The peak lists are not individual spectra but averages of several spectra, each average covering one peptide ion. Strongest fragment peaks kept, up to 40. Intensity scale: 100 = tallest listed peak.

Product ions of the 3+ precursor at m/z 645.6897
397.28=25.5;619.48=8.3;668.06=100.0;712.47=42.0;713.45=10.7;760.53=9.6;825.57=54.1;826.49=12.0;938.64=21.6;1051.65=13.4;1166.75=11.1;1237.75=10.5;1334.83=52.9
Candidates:
1) SVVSDIPADLIIHVNNTK [strong, 90%]
Molecular formula: C85H143N23O28
Intensity explained: 91%
Cleavages seen: 7 of 17
Residues the ladder does not order: S1-I6, H13-K18
Annotation: 619.48 y11 2+ | 668.06 y12 2+ | 712.47 y6 | 713.45 y6 isotope | 825.57 y7 | 826.49 y7 isotope | 938.64 y8 | 1051.65 y9 | 1166.75 y10 | 1237.75 y11 | 1334.83 y12

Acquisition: The material is from Zea mays. Fragmented using HCD. The fragment scans are low resolution (about ±0.5 m/z).